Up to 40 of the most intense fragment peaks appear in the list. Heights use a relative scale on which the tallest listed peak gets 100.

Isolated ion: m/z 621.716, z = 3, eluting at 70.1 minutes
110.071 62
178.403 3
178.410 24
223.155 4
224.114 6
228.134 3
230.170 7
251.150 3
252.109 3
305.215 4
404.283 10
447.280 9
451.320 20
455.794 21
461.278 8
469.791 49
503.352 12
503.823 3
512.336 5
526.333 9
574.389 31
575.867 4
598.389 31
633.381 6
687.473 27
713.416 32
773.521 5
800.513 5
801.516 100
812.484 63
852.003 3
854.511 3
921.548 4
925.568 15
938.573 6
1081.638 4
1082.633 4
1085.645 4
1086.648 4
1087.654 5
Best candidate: [+304.2071]-VVAINHIVDFK[+304.2071] - high, 99%
Theoretical neutral mass: 1862.1275 Da | Explained intensity: 84% | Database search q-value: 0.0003 | From protein: Ribonuclease P protein subunit p30 (RPP30, P78346) | Position in protein: 32-42 | Neutral mass: 1862.126 Da | Peptide ends: one end was not made by the enzyme | Residues the ladder does not order: none
Peak identities:
110.071 62 imm. H
178.403 3 ?
178.410 24 ?
223.155 4 internal-HI-CO
224.114 6 internal-NH-CO
228.134 3 internal-IN
230.170 7 ?
251.150 3 internal-HI
252.109 3 internal-NH
305.215 4 tag ion
404.283 10 b1
447.280 9 ?
451.320 20 y1
455.794 21 ?
461.278 8 b6-NH3^2+
469.791 49 b6^2+
503.352 12 b2
503.823 3 ?
512.336 5 ?
526.333 9 b7^2+
574.389 31 b3
575.867 4 b8^2+
598.389 31 y2
633.381 6 b9^2+
687.473 27 b4
713.416 32 y3
773.521 5 a5
800.513 5 ?
801.516 100 b5
812.484 63 y4
852.003 3 ?
854.511 3 ?
921.548 4 b6-NH3
925.568 15 y5
938.573 6 b6
1081.638 4 ?
1082.633 4 ?
1085.645 4 ?
1086.648 4 ?
1087.654 5 ?

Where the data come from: Biological source: Homo sapiens. Sample details: strain: HCT116; material: cell lysate; extract: soluble fraction after 48-58 °C heat gradient; multiplexed treatments: water control, O-acetyl-ADP-ribose, ADP-ribose, nicotinamide, NAD, AMP (1 mM each). The protease here was trypsin. Setup: Orbitrap Fusion Lumos, HCD.